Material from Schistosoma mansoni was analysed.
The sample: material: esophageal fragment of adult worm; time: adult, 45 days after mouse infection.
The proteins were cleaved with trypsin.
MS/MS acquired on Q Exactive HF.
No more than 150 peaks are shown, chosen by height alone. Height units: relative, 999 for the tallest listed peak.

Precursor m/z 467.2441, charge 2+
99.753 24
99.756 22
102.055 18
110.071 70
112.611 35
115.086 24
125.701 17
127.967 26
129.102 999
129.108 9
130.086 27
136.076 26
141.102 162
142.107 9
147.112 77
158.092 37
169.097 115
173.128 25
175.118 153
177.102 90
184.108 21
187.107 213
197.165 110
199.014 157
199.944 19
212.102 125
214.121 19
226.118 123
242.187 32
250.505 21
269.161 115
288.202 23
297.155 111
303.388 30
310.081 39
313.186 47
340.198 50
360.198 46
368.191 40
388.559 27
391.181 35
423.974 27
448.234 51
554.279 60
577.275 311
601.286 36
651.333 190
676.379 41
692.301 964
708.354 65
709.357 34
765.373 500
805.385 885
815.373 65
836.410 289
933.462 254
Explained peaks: 175.118 -> y1, 288.202 -> y2, 448.234 -> y3, 577.275 -> y4, 692.301 -> y5, 805.385 -> y6, 242.187 -> b2, 158.092 -> y1-NH3, 102.055 -> Imm-E
Best candidate: KIDEC(+57.02)LR
Probability correct: 0.99
Mods: carbamidomethylation on C5
Chemical formula: C38H68N12O13S
Theoretical neutral mass: 932.4750 Da
Matched intensity: 35%
Backbone bonds with an ion: 6 of 6
Protein: Putative signal transducing adapter molecule (Stam) (G4VN39)